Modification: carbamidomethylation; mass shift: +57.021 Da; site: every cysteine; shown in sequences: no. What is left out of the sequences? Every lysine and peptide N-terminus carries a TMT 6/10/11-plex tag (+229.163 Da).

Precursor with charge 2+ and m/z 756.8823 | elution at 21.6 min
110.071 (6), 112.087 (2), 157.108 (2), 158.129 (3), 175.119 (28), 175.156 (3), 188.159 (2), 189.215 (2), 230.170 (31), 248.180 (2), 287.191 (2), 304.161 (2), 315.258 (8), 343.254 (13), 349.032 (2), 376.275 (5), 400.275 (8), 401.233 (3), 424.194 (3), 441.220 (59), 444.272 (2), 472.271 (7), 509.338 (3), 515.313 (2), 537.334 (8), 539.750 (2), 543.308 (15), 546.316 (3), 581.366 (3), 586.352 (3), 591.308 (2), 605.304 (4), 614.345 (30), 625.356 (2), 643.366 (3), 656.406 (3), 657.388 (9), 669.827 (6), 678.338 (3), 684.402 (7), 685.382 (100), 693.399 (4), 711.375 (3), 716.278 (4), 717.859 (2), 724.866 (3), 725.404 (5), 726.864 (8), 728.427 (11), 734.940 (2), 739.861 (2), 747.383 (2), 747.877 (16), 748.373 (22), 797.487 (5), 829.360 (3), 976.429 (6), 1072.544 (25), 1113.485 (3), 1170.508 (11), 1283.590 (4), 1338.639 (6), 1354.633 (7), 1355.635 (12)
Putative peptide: LGHFICDHER (0.99)
Theoretical neutral mass: 1511.7506 Da | Error: -0.4 ppm | Explained intensity: 52% | Bond coverage: 8 of 9 | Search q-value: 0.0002 | Protein's organism: Oceanidesulfovibrio marinus | Order not shown by the fragments: C6-D7
Fragment annotation: {"imm. H": 110.071, "imm. R-NH3": 112.087, "y1-H2O": 157.108, "y1": 175.119, "tag ion": 230.170, "y2": 304.161, "a1": 315.258, "b1": 343.254, "b2": 400.275, "y3-NH3": 424.194, "y3": 441.220, "a3": 509.338, "b3": 537.334, "b8^2+": 605.304, "a4": 656.406, "b9^2+": 669.827, "b4": 684.402, "y5": 716.278, "precursor-H2O^2+": 747.877, "precursor-NH3^2+": 748.373, "b5": 797.487, "y6": 829.360, "y7": 976.429, "b7": 1072.544, "y8": 1113.485, "y9": 1170.508, "b9": 1338.639}

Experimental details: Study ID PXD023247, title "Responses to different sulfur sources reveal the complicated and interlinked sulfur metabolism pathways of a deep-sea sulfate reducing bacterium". Material from Oceanidesulfovibrio marinus was analysed. Recorded for this sample: run type: fraction series; strain: CS1; material: cells. Proteolysis was carried out with trypsin. The mass spectrometer used was Q Exactive Plus, with HCD as the fragmentation method.